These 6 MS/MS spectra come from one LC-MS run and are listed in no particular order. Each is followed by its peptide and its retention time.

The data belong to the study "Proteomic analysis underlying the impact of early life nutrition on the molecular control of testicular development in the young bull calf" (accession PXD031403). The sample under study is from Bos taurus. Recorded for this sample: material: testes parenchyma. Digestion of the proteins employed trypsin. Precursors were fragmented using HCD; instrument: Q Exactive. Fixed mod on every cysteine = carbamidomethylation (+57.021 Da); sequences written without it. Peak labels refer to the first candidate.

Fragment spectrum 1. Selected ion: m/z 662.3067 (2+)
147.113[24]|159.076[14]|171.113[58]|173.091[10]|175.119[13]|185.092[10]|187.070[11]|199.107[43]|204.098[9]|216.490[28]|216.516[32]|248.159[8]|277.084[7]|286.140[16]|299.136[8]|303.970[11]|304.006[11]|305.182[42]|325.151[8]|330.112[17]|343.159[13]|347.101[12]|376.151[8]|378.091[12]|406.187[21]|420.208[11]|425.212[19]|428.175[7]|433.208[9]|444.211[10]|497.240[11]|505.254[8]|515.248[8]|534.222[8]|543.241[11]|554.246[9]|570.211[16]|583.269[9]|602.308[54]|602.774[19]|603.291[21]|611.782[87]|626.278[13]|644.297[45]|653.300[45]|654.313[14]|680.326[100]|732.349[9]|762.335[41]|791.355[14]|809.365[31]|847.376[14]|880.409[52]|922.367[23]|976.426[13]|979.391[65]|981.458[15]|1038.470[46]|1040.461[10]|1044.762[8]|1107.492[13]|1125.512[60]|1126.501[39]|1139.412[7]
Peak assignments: 147.113: y1, 248.159: y2, 305.182: y3, 420.208: y4, 583.269: y5, 680.326: y6, 809.365: y7, 880.409: y8, 981.458: y9, 1038.470: y10, 1125.512: y11, 611.782: y12++, 199.107: b2, 286.140: b3, 343.159: b4, 444.211: b5, 515.248: b6, 644.297: b7, 791.355: y7-H2O, 1107.492: y11-H2O, 554.246: y11-H2O++, 602.774: y12-H2O++, 325.151: b4-H2O, 497.240: b6-H2O, 626.278: b7-H2O, 171.113: a2, 653.300: prec-H2O++, 159.076: int(GT), 173.091: int(TA), 185.092: int(PS), 376.151: int(PYD), 534.222: int(PYDGT), 543.241: int(PSGTAE)
Shortlist:
* TPSGTAEPYDGTK (prob. 0.99)
Eluted at 22.3 min

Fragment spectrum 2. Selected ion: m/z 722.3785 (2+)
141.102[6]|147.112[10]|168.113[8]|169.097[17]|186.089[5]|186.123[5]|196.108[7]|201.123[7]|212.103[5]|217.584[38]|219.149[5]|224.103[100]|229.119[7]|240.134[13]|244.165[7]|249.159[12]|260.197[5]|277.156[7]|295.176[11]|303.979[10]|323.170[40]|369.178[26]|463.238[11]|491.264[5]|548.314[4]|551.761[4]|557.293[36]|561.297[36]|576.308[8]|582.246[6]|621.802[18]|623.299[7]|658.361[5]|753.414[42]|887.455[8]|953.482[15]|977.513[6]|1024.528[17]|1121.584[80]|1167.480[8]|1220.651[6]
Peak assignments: 147.112: y1, 244.165: y2, 561.297: y5, 953.482: y9, 1024.528: y10, 1121.584: y11, 169.097: b2, 323.170: b4, 491.264: b6, 141.102: a2, 295.176: a4
Shortlist:
* PAPGPAPTPPESTPK (prob. 0.99)
Eluted at 40.8 min

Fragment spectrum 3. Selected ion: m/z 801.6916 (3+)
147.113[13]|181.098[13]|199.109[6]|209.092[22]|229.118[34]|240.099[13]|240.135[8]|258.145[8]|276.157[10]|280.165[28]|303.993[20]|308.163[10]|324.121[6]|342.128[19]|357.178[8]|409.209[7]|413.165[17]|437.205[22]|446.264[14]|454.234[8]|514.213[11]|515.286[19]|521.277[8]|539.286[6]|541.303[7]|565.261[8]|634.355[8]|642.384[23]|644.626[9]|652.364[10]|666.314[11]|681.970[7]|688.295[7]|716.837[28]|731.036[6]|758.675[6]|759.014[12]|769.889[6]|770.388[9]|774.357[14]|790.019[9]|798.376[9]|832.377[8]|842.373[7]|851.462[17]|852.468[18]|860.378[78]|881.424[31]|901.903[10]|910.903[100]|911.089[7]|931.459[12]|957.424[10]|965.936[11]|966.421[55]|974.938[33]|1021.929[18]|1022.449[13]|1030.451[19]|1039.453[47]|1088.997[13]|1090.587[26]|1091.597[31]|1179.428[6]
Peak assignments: 147.113: y1, 276.157: y2, 446.264: y4, 642.384: y6, 931.459: y8, 716.837: y12++, 774.357: y13++, 860.378: y15++, 910.903: y16++, 974.938: y17++, 1039.453: y18++, 1088.997: y19++, 258.145: y2-H2O, 901.903: y16-H2O++, 965.936: y17-H2O++, 966.421: y17-NH3++, 1030.451: y18-H2O++, 209.092: b2-H2O, 308.163: b3-H2O, 437.205: b4-H2O, 565.261: b5-H2O, 666.314: b6-H2O, 199.109: a2, 229.118: int(VE), 357.178: int(VEQ), 454.234: int(PVEQ)
Shortlist:
* EPVEQTGDDERTDCEPVGLEK (prob. 0.99)
Eluted at 37.4 min

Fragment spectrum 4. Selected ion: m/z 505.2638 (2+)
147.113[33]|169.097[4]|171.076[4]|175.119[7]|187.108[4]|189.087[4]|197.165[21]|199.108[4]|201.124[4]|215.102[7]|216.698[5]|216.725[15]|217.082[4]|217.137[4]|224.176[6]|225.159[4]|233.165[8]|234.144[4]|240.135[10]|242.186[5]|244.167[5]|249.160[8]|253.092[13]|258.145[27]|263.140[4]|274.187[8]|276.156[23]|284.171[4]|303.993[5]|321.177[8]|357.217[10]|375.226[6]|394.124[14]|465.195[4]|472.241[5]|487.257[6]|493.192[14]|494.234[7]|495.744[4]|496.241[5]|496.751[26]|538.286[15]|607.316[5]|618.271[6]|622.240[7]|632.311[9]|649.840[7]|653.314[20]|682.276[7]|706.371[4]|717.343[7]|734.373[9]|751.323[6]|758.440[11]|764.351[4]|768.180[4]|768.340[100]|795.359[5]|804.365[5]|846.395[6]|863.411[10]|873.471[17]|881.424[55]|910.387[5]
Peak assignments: 147.113: y1, 276.156: y2, 375.226: y3, 538.286: y4, 653.314: y5, 768.340: y6, 881.424: y7, 242.186: b2, 357.217: b3, 472.241: b4, 734.373: b6, 863.411: b7, 258.145: y2-H2O, 751.323: y6-NH3, 224.176: b2-H2O, 225.159: b2-NH3, 618.271: b5-NH3, 717.343: b6-NH3, 846.395: b7-NH3, 706.371: a6, 496.751: prec-NH3++, 263.140: int(YV), 394.124: int(N[+0.9840]DY), 493.192: int(N[+0.9840]DYV)
Shortlist:
* KIN[+0.9840]DYVEK (prob. 0.99)
Eluted at 21.7 min

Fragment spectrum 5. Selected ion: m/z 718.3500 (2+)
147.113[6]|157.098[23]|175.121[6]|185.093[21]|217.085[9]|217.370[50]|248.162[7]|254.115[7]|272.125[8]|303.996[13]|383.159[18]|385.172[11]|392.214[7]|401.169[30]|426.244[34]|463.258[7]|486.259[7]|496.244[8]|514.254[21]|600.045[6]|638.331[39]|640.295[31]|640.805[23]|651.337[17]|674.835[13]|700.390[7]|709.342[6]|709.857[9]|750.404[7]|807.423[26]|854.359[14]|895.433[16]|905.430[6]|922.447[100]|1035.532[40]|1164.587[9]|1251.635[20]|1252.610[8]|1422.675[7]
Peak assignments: 147.113: y1, 392.214: y4, 463.258: y5, 651.337: y7, 750.404: y8, 807.423: y9, 922.447: y10, 1035.532: y11, 1164.587: y12, 674.835: y14++, 185.093: b2, 272.125: b3, 401.169: b4, 514.254: b5, 905.430: y10-NH3, 254.115: b3-H2O, 383.159: b4-H2O, 496.244: b5-H2O, 157.098: a2, 486.259: a5, 709.342: prec-H2O++, 217.085: int(SE)
Shortlist:
* SPSELN[+0.9840]GVSTASSAK (prob. 0.99)
Eluted at 28.2 min

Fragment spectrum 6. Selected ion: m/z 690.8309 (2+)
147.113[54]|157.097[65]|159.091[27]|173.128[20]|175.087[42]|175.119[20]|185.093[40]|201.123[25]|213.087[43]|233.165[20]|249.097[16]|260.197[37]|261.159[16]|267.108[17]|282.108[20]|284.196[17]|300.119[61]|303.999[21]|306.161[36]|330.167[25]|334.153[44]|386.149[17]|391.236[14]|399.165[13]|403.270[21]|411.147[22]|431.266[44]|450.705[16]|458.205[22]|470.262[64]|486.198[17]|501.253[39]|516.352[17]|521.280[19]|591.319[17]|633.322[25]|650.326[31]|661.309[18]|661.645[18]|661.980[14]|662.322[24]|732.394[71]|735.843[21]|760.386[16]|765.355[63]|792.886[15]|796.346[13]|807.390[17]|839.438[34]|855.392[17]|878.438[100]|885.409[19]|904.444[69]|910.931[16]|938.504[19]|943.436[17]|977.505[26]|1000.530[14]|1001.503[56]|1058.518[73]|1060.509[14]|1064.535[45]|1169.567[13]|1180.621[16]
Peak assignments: 175.119: y1, 521.280: y4, 650.326: y5, 765.355: y6, 878.438: y7, 977.505: y8, 1064.535: y9, 157.097: b2, 386.149: b4-H2O
Shortlist:
* VGCSVLDEAFQR (prob. 0.99)
Eluted at 67.8 min